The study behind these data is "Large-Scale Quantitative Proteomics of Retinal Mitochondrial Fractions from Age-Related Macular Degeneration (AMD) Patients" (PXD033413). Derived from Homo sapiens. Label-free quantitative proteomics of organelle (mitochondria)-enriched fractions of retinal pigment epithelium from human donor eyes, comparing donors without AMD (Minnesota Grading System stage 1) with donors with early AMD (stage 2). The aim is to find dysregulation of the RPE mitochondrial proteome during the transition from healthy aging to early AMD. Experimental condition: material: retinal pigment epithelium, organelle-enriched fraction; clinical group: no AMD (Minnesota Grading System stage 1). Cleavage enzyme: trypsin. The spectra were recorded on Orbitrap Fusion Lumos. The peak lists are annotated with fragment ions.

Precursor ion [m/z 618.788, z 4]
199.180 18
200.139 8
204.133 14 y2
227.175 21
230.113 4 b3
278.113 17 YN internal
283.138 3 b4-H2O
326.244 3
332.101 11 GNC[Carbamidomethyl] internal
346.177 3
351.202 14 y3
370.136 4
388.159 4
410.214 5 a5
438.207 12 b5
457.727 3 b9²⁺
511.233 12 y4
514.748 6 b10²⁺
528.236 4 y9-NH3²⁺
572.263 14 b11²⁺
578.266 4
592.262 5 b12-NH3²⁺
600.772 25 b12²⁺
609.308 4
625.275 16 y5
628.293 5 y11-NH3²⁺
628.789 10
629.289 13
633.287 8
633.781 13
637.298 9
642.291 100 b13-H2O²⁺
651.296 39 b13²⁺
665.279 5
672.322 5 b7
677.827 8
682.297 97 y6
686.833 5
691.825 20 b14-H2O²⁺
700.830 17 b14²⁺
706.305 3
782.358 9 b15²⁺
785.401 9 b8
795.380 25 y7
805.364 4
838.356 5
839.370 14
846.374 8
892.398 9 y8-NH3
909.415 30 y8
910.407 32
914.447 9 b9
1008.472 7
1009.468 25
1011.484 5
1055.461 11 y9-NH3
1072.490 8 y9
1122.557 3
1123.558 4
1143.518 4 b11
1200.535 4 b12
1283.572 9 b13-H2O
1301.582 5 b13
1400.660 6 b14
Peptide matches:
* GATAHPHIENDGTVYNIGNC[Carbamidomethyl]FGK - secure
Modifications: carbamidomethylation on C20 | Chemical formula: C106H158N32O35S | Bond coverage: 17 of 22 | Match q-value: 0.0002 | Residues whose order the peaks leave open: G1-T3, A4-H5, P6-H7, G22-K23